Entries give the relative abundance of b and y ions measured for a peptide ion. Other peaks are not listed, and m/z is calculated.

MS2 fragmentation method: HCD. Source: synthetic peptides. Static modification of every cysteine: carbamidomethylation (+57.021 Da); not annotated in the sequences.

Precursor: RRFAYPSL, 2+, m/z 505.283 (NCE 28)
* 132.102 -> 18 [y1]
* 219.134 -> 9 [y2]
* 266.161 -> 4 [b4^2]
* 313.210 -> 7 [b2]
* 316.187 -> 100 [y3]
* 347.693 -> 38 [b5^2]
* 396.219 -> 31 [b6^2]
* 439.735 -> 47 [b7^2]
* 460.278 -> 4 [b3]
* 479.250 -> 11 [y4]
* 531.315 -> 9 [b4]
* 694.378 -> 19 [b5]
* 853.457 -> 5 [y7]

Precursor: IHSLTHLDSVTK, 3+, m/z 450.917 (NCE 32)
* 147.113 -> 53 [y1]
* 248.160 -> 64 [y2]
* 251.150 -> 100 [b2]
* 275.148 -> 3 [y5^2]
* 331.690 -> 6 [y6^2]
* 338.182 -> 13 [b3]
* 345.190 -> 24 [b6^2]
* 347.229 -> 7 [y3]
* 400.219 -> 43 [y7^2]
* 401.732 -> 3 [b7^2]
* 434.261 -> 34 [y4]
* 450.743 -> 43 [y8^2]
* 459.246 -> 17 [b8^2]
* 502.762 -> 21 [b9^2]
* 507.285 -> 9 [y9^2]
* 549.288 -> 60 [y5]
* 550.801 -> 64 [y10^2]
* 552.314 -> 21 [b5]
* 619.330 -> 29 [y11^2]
* 662.372 -> 67 [y6]
* 689.373 -> 10 [b6]
* 799.431 -> 21 [y7]
* 802.457 -> 1 [b7]
* 900.479 -> 21 [y8]
* 1004.516 -> 1 [b9]
* 1013.563 -> 4 [y9]
* 1100.595 -> 6 [y10]

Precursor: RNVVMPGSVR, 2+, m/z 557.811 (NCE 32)
* 175.119 -> 100 [y1]
* 515.294 -> 22 [y5]
* 600.329 -> 67 [b5]
* 646.334 -> 22 [y6]
* 745.403 -> 22 [y7]
* 754.403 -> 11 [b7]
* 841.435 -> 33 [b8]
* 844.471 -> 22 [y8]
* 940.503 -> 22 [b9]
* 958.514 -> 56 [y9]

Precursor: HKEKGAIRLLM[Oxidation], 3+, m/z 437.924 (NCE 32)
* 166.053 -> 100 [y1]
* 262.153 -> 32 [b4^2]
* 266.161 -> 17 [b2]
* 279.137 -> 8 [y2]
* 290.664 -> 10 [b5^2]
* 326.182 -> 15 [b6^2]
* 382.724 -> 7 [b7^2]
* 395.204 -> 5 [b3]
* 460.775 -> 16 [b8^2]
* 517.317 -> 12 [b9^2]
* 523.299 -> 3 [b4]
* 548.323 -> 12 [y4]
* 573.859 -> 40 [b10^2]
* 587.852 -> 13 [y10^2]
* 651.357 -> 6 [b6]
* 661.407 -> 18 [y5]
* 732.444 -> 11 [y6]
* 789.465 -> 23 [y7]
* 1046.603 -> 3 [y9]

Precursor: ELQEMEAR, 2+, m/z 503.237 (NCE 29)
* 175.119 -> 12 [y1]
* 243.134 -> 9 [b2]
* 246.156 -> 43 [y2]
* 253.623 -> 4 [y4^2]
* 371.193 -> 4 [b3]
* 375.199 -> 41 [y3]
* 382.174 -> 9 [y6^2]
* 438.716 -> 3 [y7^2]
* 506.239 -> 62 [y4]
* 635.282 -> 100 [y5]
* 763.340 -> 70 [y6]
* 876.424 -> 2 [y7]

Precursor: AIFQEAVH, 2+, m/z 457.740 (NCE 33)
* 156.077 -> 100 [y1]
* 185.128 -> 33 [b2]
* 255.145 -> 34 [y2]
* 326.182 -> 21 [y3]
* 365.680 -> 10 [y6^2]
* 455.225 -> 40 [y4]
* 583.283 -> 18 [y5]
* 730.352 -> 48 [y6]